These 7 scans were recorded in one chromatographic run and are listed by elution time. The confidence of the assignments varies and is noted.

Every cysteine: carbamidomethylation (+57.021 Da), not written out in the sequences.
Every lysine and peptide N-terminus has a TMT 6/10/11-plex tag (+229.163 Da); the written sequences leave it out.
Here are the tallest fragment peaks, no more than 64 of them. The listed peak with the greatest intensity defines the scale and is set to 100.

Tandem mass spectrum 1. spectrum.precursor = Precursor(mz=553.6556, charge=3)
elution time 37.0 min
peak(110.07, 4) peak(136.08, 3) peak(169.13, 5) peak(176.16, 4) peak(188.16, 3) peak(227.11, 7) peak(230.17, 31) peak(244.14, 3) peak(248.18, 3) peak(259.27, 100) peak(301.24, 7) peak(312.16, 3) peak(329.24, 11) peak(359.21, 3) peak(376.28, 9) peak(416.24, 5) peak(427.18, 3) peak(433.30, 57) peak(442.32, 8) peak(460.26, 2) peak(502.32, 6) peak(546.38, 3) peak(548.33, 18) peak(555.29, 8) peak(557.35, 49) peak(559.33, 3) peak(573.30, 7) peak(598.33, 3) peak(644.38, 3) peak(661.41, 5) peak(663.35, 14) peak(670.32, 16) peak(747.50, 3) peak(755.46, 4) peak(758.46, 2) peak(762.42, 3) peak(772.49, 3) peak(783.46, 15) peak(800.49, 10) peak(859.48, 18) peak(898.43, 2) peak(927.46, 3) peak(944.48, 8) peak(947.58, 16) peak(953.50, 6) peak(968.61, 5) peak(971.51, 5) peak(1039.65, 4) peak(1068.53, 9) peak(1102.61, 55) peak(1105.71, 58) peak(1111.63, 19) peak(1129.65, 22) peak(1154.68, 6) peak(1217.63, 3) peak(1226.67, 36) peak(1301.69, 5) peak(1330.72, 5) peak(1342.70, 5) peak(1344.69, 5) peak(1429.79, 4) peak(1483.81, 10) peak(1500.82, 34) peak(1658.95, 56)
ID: VLDSRPVDDGK (0.99)
Fragment annotation:
peak(110.07, 4)[?] peak(136.08, 3)[?] peak(169.13, 5)[?] peak(176.16, 4)[?] peak(188.16, 3)[?] peak(227.11, 7)[?] peak(230.17, 31)[tag ion] peak(244.14, 3)[int. SR] peak(248.18, 3)[?] peak(259.27, 100)[?] peak(301.24, 7)[a1] peak(312.16, 3)[int. PVD] peak(329.24, 11)[b1] peak(359.21, 3)[?] peak(376.28, 9)[y1] peak(416.24, 5)[?] peak(427.18, 3)[int. PVDD] peak(433.30, 57)[y2] peak(442.32, 8)[b2] peak(460.26, 2)[?] peak(502.32, 6)[?] peak(546.38, 3)[?] peak(548.33, 18)[y3] peak(555.29, 8)[?] peak(557.35, 49)[b3] peak(559.33, 3)[?] peak(573.30, 7)[?] peak(598.33, 3)[?] peak(644.38, 3)[b4] peak(661.41, 5)[?] peak(663.35, 14)[y4] peak(670.32, 16)[?] peak(747.50, 3)[?] peak(755.46, 4)[?] peak(758.46, 2)[?] peak(762.42, 3)[y5] peak(772.49, 3)[a5] peak(783.46, 15)[b5-17] peak(800.49, 10)[b5] peak(859.48, 18)[y6] peak(898.43, 2)[?] peak(927.46, 3)[?] peak(944.48, 8)[?] peak(947.58, 16)[?] peak(953.50, 6)[?] peak(968.61, 5)[?] peak(971.51, 5)[?] peak(1039.65, 4)[?] peak(1068.53, 9)[?] peak(1102.61, 55)[y8] peak(1105.71, 58)[?] peak(1111.63, 19)[b8] peak(1129.65, 22)[?] peak(1154.68, 6)[?] peak(1217.63, 3)[y9] peak(1226.67, 36)[b9] peak(1301.69, 5)[?] peak(1330.72, 5)[y10] peak(1342.70, 5)[?] peak(1344.69, 5)[?] peak(1429.79, 4)[?] peak(1483.81, 10)[?] peak(1500.82, 34)[?] peak(1658.95, 56)[precursor]

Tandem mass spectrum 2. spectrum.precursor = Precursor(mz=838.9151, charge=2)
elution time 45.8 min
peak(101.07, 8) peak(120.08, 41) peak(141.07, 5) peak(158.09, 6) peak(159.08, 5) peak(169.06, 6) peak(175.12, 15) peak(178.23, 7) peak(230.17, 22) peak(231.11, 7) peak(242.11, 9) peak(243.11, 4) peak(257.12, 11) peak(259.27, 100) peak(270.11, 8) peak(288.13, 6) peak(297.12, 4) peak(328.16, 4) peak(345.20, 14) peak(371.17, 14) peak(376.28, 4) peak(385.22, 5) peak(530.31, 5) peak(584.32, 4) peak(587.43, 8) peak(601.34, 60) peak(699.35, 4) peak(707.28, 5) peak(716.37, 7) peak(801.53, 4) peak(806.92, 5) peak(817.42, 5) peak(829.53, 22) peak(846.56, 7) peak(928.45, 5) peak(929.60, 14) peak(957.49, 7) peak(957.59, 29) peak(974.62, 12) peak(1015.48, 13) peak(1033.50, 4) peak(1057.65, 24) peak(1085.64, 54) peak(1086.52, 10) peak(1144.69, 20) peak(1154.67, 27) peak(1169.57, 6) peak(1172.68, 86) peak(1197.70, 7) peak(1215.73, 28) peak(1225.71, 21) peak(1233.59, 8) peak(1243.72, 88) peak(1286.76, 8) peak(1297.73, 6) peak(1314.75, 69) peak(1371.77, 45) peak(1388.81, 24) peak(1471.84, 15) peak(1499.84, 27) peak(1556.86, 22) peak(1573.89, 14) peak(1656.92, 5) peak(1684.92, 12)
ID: DVPDGAFVGGNPM(+15.99)R (0.60); or anything else (0.40)
Fragment annotation:
peak(101.07, 8)[?] peak(120.08, 41)[immonium F] peak(141.07, 5)[?] peak(158.09, 6)[y1-17] peak(159.08, 5)[?] peak(169.06, 6)[?] peak(175.12, 15)[y1] peak(178.23, 7)[?] peak(230.17, 22)[tag ion] peak(231.11, 7)[?] peak(242.11, 9)[?] peak(243.11, 4)[?] peak(257.12, 11)[?] peak(259.27, 100)[?] peak(270.11, 8)[?] peak(288.13, 6)[?] peak(297.12, 4)[?] peak(328.16, 4)[?] peak(345.20, 14)[b1] peak(371.17, 14)[?] peak(376.28, 4)[?] peak(385.22, 5)[?] peak(530.31, 5)[?] peak(584.32, 4)[?] peak(587.43, 8)[?] peak(601.34, 60)[?] peak(699.35, 4)[?] peak(707.28, 5)[?] peak(716.37, 7)[?] peak(801.53, 4)[?] peak(806.92, 5)[precursor-64^2+] peak(817.42, 5)[?] peak(829.53, 22)[?] peak(846.56, 7)[?] peak(928.45, 5)[?] peak(929.60, 14)[?] peak(957.49, 7)[y10-64] peak(957.59, 29)[?] peak(974.62, 12)[?] peak(1015.48, 13)[?] peak(1033.50, 4)[?] peak(1057.65, 24)[?] peak(1085.64, 54)[?] peak(1086.52, 10)[?] peak(1144.69, 20)[?] peak(1154.67, 27)[?] peak(1169.57, 6)[y12-64] peak(1172.68, 86)[?] peak(1197.70, 7)[?] peak(1215.73, 28)[?] peak(1225.71, 21)[?] peak(1233.59, 8)[y12] peak(1243.72, 88)[?] peak(1286.76, 8)[?] peak(1297.73, 6)[?] peak(1314.75, 69)[?] peak(1371.77, 45)[?] peak(1388.81, 24)[?] peak(1471.84, 15)[?] peak(1499.84, 27)[?] peak(1556.86, 22)[?] peak(1573.89, 14)[?] peak(1656.92, 5)[?] peak(1684.92, 12)[?]

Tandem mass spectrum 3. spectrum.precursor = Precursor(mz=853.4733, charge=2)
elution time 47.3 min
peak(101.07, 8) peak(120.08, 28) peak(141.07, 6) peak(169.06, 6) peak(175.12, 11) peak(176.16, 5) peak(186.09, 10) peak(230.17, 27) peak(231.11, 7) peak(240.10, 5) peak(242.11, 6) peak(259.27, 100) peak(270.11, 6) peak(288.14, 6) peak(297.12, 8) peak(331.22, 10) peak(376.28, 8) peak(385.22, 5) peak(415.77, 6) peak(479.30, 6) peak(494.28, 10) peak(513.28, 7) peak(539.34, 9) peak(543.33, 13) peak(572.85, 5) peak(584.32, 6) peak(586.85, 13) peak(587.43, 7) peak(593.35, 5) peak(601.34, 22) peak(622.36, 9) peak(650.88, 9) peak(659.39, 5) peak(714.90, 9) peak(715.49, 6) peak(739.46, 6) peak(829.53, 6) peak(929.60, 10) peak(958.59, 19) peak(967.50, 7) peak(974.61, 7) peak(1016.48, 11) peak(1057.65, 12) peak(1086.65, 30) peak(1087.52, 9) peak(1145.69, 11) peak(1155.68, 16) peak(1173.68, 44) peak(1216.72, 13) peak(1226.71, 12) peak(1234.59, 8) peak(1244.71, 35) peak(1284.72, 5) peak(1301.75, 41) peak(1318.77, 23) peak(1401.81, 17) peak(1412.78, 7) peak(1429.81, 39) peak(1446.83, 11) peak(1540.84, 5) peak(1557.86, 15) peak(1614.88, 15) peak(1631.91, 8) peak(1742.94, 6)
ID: TYVGTTDTVYK (0.90)
Fragment annotation:
peak(101.07, 8)[?] peak(120.08, 28)[?] peak(141.07, 6)[?] peak(169.06, 6)[?] peak(175.12, 11)[?] peak(176.16, 5)[?] peak(186.09, 10)[?] peak(230.17, 27)[tag ion] peak(231.11, 7)[?] peak(240.10, 5)[?] peak(242.11, 6)[?] peak(259.27, 100)[?] peak(270.11, 6)[?] peak(288.14, 6)[?] peak(297.12, 8)[?] peak(331.22, 10)[b1] peak(376.28, 8)[y1] peak(385.22, 5)[?] peak(415.77, 6)[?] peak(479.30, 6)[?] peak(494.28, 10)[b2] peak(513.28, 7)[?] peak(539.34, 9)[y2] peak(543.33, 13)[?] peak(572.85, 5)[?] peak(584.32, 6)[?] peak(586.85, 13)[?] peak(587.43, 7)[?] peak(593.35, 5)[b3] peak(601.34, 22)[?] peak(622.36, 9)[?] peak(650.88, 9)[?] peak(659.39, 5)[?] peak(714.90, 9)[?] peak(715.49, 6)[?] peak(739.46, 6)[y4] peak(829.53, 6)[?] peak(929.60, 10)[?] peak(958.59, 19)[?] peak(967.50, 7)[b7] peak(974.61, 7)[?] peak(1016.48, 11)[?] peak(1057.65, 12)[?] peak(1086.65, 30)[?] peak(1087.52, 9)[?] peak(1145.69, 11)[?] peak(1155.68, 16)[?] peak(1173.68, 44)[?] peak(1216.72, 13)[?] peak(1226.71, 12)[?] peak(1234.59, 8)[?] peak(1244.71, 35)[?] peak(1284.72, 5)[?] peak(1301.75, 41)[?] peak(1318.77, 23)[?] peak(1401.81, 17)[?] peak(1412.78, 7)[?] peak(1429.81, 39)[?] peak(1446.83, 11)[?] peak(1540.84, 5)[?] peak(1557.86, 15)[?] peak(1614.88, 15)[?] peak(1631.91, 8)[?] peak(1742.94, 6)[?]

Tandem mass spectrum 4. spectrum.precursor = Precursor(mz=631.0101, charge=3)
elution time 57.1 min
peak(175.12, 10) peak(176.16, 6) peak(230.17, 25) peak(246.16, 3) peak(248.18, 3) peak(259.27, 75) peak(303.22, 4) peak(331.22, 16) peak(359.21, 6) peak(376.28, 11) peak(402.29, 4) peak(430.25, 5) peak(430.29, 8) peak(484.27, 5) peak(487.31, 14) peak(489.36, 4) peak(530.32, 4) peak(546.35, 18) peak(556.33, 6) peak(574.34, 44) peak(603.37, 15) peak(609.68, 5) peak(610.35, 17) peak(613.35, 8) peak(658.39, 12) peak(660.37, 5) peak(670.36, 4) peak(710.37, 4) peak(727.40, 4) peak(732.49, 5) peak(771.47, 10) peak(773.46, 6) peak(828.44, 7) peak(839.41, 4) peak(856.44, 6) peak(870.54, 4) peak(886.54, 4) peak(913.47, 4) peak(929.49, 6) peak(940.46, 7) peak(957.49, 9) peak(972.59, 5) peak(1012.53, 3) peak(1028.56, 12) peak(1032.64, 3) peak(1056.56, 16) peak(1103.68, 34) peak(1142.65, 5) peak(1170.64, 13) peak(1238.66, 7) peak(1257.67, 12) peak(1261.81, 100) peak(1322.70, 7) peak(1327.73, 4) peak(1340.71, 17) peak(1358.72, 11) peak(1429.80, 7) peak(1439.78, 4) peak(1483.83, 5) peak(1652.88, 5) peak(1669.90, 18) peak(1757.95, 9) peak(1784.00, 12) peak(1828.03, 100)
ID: DRPEETVISTVM(+15.99)LR (0.90)
Fragment annotation:
peak(175.12, 10)[y1] peak(176.16, 6)[?] peak(230.17, 25)[tag ion] peak(246.16, 3)[?] peak(248.18, 3)[?] peak(259.27, 75)[?] peak(303.22, 4)[?] peak(331.22, 16)[?] peak(359.21, 6)[?] peak(376.28, 11)[?] peak(402.29, 4)[?] peak(430.25, 5)[?] peak(430.29, 8)[?] peak(484.27, 5)[b2-17] peak(487.31, 14)[?] peak(489.36, 4)[?] peak(530.32, 4)[?] peak(546.35, 18)[?] peak(556.33, 6)[?] peak(574.34, 44)[?] peak(603.37, 15)[?] peak(609.68, 5)[precursor-64^3+] peak(610.35, 17)[?] peak(613.35, 8)[?] peak(658.39, 12)[y6-64] peak(660.37, 5)[?] peak(670.36, 4)[b10-18^2+] peak(710.37, 4)[b4-17] peak(727.40, 4)[b4] peak(732.49, 5)[?] peak(771.47, 10)[?] peak(773.46, 6)[?] peak(828.44, 7)[a5] peak(839.41, 4)[b5-17] peak(856.44, 6)[b5] peak(870.54, 4)[y8-64] peak(886.54, 4)[?] peak(913.47, 4)[?] peak(929.49, 6)[a6] peak(940.46, 7)[b6-17] peak(957.49, 9)[b6] peak(972.59, 5)[?] peak(1012.53, 3)[?] peak(1028.56, 12)[a7] peak(1032.64, 3)[?] peak(1056.56, 16)[b7] peak(1103.68, 34)[?] peak(1142.65, 5)[?] peak(1170.64, 13)[?] peak(1238.66, 7)[b9-18] peak(1257.67, 12)[?] peak(1261.81, 100)[?] peak(1322.70, 7)[?] peak(1327.73, 4)[?] peak(1340.71, 17)[?] peak(1358.72, 11)[?] peak(1429.80, 7)[?] peak(1439.78, 4)[?] peak(1483.83, 5)[?] peak(1652.88, 5)[?] peak(1669.90, 18)[?] peak(1757.95, 9)[?] peak(1784.00, 12)[?] peak(1828.03, 100)[?]

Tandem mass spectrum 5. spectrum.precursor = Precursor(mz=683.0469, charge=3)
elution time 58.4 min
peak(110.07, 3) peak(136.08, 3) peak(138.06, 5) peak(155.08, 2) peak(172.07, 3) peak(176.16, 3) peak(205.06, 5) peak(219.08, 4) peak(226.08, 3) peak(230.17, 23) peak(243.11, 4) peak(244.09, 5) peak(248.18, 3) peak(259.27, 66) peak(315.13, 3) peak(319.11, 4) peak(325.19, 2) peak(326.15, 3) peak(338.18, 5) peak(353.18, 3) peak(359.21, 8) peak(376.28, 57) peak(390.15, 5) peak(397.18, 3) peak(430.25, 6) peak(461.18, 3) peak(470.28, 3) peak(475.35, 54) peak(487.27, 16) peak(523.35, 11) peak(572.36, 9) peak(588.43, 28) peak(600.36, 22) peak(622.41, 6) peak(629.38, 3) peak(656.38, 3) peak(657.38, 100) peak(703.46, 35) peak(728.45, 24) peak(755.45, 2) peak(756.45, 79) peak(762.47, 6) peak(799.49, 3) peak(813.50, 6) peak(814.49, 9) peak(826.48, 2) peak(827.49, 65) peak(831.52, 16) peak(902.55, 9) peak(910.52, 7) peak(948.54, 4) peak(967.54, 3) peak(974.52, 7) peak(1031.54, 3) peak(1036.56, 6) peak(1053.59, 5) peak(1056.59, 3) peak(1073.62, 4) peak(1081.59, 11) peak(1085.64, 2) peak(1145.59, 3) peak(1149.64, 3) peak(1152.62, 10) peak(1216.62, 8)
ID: EAGLGVAM(+15.99)GNAQDIVK (0.99)
Fragment annotation:
peak(110.07, 3)[?] peak(136.08, 3)[?] peak(138.06, 5)[?] peak(155.08, 2)[?] peak(172.07, 3)[int. GN] peak(176.16, 3)[?] peak(205.06, 5)[int. M(+15.99)G] peak(219.08, 4)[int. AM(+15.99)] peak(226.08, 3)[?] peak(230.17, 23)[tag ion] peak(243.11, 4)[int. GNA] peak(244.09, 5)[int. QD] peak(248.18, 3)[?] peak(259.27, 66)[?] peak(315.13, 3)[int. AQD] peak(319.11, 4)[int. M(+15.99)GN] peak(325.19, 2)[?] peak(326.15, 3)[?] peak(338.18, 5)[?] peak(353.18, 3)[?] peak(359.21, 8)[b1] peak(376.28, 57)[y1] peak(390.15, 5)[int. AM(+15.99)GN] peak(397.18, 3)[?] peak(430.25, 6)[b2] peak(461.18, 3)[?] peak(470.28, 3)[?] peak(475.35, 54)[y2] peak(487.27, 16)[b3] peak(523.35, 11)[?] peak(572.36, 9)[a4] peak(588.43, 28)[y3] peak(600.36, 22)[b4] peak(622.41, 6)[?] peak(629.38, 3)[a5] peak(656.38, 3)[?] peak(657.38, 100)[b5] peak(703.46, 35)[y4] peak(728.45, 24)[a6] peak(755.45, 2)[?] peak(756.45, 79)[b6] peak(762.47, 6)[?] peak(799.49, 3)[a7] peak(813.50, 6)[y5-18] peak(814.49, 9)[y5-17] peak(826.48, 2)[?] peak(827.49, 65)[b7] peak(831.52, 16)[y5] peak(902.55, 9)[y6] peak(910.52, 7)[b8-64] peak(948.54, 4)[?] peak(967.54, 3)[b9-64] peak(974.52, 7)[b8] peak(1031.54, 3)[b9] peak(1036.56, 6)[?] peak(1053.59, 5)[?] peak(1056.59, 3)[y8-17] peak(1073.62, 4)[y8] peak(1081.59, 11)[b10-64] peak(1085.64, 2)[?] peak(1145.59, 3)[b10] peak(1149.64, 3)[?] peak(1152.62, 10)[b11-64] peak(1216.62, 8)[b11]

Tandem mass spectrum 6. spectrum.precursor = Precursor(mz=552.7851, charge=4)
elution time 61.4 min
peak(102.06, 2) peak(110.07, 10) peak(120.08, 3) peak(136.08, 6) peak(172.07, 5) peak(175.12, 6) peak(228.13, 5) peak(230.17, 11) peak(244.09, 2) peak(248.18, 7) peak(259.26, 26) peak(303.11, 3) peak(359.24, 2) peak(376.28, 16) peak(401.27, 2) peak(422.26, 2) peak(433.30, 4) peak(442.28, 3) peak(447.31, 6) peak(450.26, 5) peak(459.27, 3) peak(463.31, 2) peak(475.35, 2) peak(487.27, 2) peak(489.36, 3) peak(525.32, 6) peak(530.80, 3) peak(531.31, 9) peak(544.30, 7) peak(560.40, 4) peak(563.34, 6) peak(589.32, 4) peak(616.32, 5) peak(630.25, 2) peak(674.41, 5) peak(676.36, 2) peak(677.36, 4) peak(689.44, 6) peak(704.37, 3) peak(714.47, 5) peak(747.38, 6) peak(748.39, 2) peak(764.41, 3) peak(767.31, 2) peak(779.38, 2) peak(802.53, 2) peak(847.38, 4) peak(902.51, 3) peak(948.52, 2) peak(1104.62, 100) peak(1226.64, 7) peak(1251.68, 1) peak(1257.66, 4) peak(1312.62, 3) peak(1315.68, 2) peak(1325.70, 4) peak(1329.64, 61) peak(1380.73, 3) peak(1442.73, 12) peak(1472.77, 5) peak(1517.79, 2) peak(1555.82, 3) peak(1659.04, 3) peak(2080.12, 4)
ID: GYLHENRDDIIM(+15.99)M(+15.99)IAR (0.90)
Fragment annotation:
peak(102.06, 2)[immonium E] peak(110.07, 10)[immonium H] peak(120.08, 3)[?] peak(136.08, 6)[immonium Y] peak(172.07, 5)[?] peak(175.12, 6)[y1] peak(228.13, 5)[?] peak(230.17, 11)[tag ion] peak(244.09, 2)[?] peak(248.18, 7)[?] peak(259.26, 26)[?] peak(303.11, 3)[?] peak(359.24, 2)[y3] peak(376.28, 16)[?] peak(401.27, 2)[?] peak(422.26, 2)[a2] peak(433.30, 4)[?] peak(442.28, 3)[y4-64] peak(447.31, 6)[?] peak(450.26, 5)[b2] peak(459.27, 3)[?] peak(463.31, 2)[?] peak(475.35, 2)[?] peak(487.27, 2)[?] peak(489.36, 3)[?] peak(525.32, 6)[?] peak(530.80, 3)[?] peak(531.31, 9)[?] peak(544.30, 7)[?] peak(560.40, 4)[?] peak(563.34, 6)[b3] peak(589.32, 4)[y5-64] peak(616.32, 5)[?] peak(630.25, 2)[?] peak(674.41, 5)[?] peak(676.36, 2)[?] peak(677.36, 4)[?] peak(689.44, 6)[?] peak(704.37, 3)[?] peak(714.47, 5)[?] peak(747.38, 6)[?] peak(748.39, 2)[?] peak(764.41, 3)[?] peak(767.31, 2)[?] peak(779.38, 2)[?] peak(802.53, 2)[?] peak(847.38, 4)[?] peak(902.51, 3)[?] peak(948.52, 2)[?] peak(1104.62, 100)[?] peak(1226.64, 7)[?] peak(1251.68, 1)[?] peak(1257.66, 4)[?] peak(1312.62, 3)[b9-17] peak(1315.68, 2)[y11-64] peak(1325.70, 4)[?] peak(1329.64, 61)[b9] peak(1380.73, 3)[?] peak(1442.73, 12)[b10] peak(1472.77, 5)[?] peak(1517.79, 2)[?] peak(1555.82, 3)[b11] peak(1659.04, 3)[?] peak(2080.12, 4)[?]

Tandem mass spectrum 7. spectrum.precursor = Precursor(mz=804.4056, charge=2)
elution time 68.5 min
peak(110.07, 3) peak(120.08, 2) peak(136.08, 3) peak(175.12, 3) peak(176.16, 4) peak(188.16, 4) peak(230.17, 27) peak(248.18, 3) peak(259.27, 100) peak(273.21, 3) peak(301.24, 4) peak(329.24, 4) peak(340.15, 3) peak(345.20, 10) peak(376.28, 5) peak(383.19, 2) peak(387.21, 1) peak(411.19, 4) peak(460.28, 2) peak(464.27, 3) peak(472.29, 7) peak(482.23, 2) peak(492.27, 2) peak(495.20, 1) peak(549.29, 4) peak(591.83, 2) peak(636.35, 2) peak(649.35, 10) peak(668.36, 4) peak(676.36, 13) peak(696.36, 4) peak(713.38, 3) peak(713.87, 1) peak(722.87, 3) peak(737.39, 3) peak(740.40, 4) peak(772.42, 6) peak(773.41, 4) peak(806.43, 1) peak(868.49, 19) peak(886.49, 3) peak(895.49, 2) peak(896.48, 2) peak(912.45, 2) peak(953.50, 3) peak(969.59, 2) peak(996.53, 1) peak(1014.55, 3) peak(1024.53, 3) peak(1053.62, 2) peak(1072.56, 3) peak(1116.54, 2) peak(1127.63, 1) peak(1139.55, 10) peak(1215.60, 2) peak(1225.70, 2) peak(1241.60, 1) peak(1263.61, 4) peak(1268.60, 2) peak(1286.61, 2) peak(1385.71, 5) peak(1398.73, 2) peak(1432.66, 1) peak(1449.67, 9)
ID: DFGFKEDEY (0.90)
Fragment annotation:
peak(110.07, 3)[?] peak(120.08, 2)[immonium F] peak(136.08, 3)[immonium Y] peak(175.12, 3)[?] peak(176.16, 4)[?] peak(188.16, 4)[?] peak(230.17, 27)[tag ion] peak(248.18, 3)[?] peak(259.27, 100)[?] peak(273.21, 3)[?] peak(301.24, 4)[?] peak(329.24, 4)[?] peak(340.15, 3)[?] peak(345.20, 10)[b1] peak(376.28, 5)[?] peak(383.19, 2)[?] peak(387.21, 1)[?] peak(411.19, 4)[?] peak(460.28, 2)[?] peak(464.27, 3)[a2] peak(472.29, 7)[?] peak(482.23, 2)[?] peak(492.27, 2)[b2] peak(495.20, 1)[?] peak(549.29, 4)[b3] peak(591.83, 2)[b6^2+] peak(636.35, 2)[?] peak(649.35, 10)[b7^2+] peak(668.36, 4)[a4] peak(676.36, 13)[?] peak(696.36, 4)[b4] peak(713.38, 3)[?] peak(713.87, 1)[b8^2+] peak(722.87, 3)[?] peak(737.39, 3)[?] peak(740.40, 4)[?] peak(772.42, 6)[?] peak(773.41, 4)[?] peak(806.43, 1)[?] peak(868.49, 19)[?] peak(886.49, 3)[?] peak(895.49, 2)[?] peak(896.48, 2)[?] peak(912.45, 2)[y5] peak(953.50, 3)[?] peak(969.59, 2)[?] peak(996.53, 1)[?] peak(1014.55, 3)[?] peak(1024.53, 3)[?] peak(1053.62, 2)[b5] peak(1072.56, 3)[?] peak(1116.54, 2)[y7] peak(1127.63, 1)[?] peak(1139.55, 10)[?] peak(1215.60, 2)[?] peak(1225.70, 2)[?] peak(1241.60, 1)[?] peak(1263.61, 4)[y8] peak(1268.60, 2)[?] peak(1286.61, 2)[?] peak(1385.71, 5)[?] peak(1398.73, 2)[?] peak(1432.66, 1)[?] peak(1449.67, 9)[?]

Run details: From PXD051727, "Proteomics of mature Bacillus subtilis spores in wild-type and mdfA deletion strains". Sample: Bacillus subtilis PY79. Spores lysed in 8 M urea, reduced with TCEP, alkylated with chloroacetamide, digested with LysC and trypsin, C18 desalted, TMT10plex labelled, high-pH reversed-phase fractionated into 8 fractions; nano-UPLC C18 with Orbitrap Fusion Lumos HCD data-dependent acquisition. Sample conditions: strain: PY79; material: mature spores; extract: high pH reversed-phase peptide fraction; fraction: 3. The protease here was trypsin.